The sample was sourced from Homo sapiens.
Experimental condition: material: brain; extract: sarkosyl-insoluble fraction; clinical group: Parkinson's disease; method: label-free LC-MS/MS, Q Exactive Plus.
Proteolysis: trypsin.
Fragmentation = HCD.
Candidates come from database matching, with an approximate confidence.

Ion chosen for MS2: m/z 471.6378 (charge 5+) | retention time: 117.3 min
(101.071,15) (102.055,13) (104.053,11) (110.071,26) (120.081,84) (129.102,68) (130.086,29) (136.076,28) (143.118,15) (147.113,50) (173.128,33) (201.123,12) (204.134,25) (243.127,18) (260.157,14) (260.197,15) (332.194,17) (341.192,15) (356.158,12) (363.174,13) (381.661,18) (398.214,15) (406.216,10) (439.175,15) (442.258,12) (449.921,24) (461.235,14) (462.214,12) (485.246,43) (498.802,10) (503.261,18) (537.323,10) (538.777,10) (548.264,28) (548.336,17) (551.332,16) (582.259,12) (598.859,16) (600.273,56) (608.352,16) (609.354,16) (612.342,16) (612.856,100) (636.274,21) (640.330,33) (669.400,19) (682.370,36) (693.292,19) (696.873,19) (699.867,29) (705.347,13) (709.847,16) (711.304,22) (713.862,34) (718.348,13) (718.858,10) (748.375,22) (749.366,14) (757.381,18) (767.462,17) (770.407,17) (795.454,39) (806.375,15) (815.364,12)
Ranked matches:
1. LNRYSDGLLRFGFSQDSGHGK: almost certain, 99%
Formula: C103H156N32O32
Theoretical neutral mass: 2353.1563 Da
Explained intensity: 41%
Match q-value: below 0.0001
Organism: Homo sapiens
Precursor neutral mass: 2353.153 Da
Order not shown by the fragments: L1-G7, L8-G12, S14-Q15
Ions assigned: 147.113 (y1), 204.134 (y2), 341.192 (y3), 398.214 (y4), 485.246 (y5), 243.127 (y5²⁺), 600.273 (y6), 815.364 (y8), 806.375 (b7), 696.873 (b12²⁺), 770.407 (b13²⁺), 129.102 (y1-H2O), 130.086 (y1-NH3), 582.259 (y6-H2O), 711.304 (y7-NH3), 356.158 (y7-NH3²⁺), 709.847 (y13-NH3²⁺), 101.071 (immonium Q), 110.071 (immonium H), 120.081 (immonium F), 136.076 (immonium Y)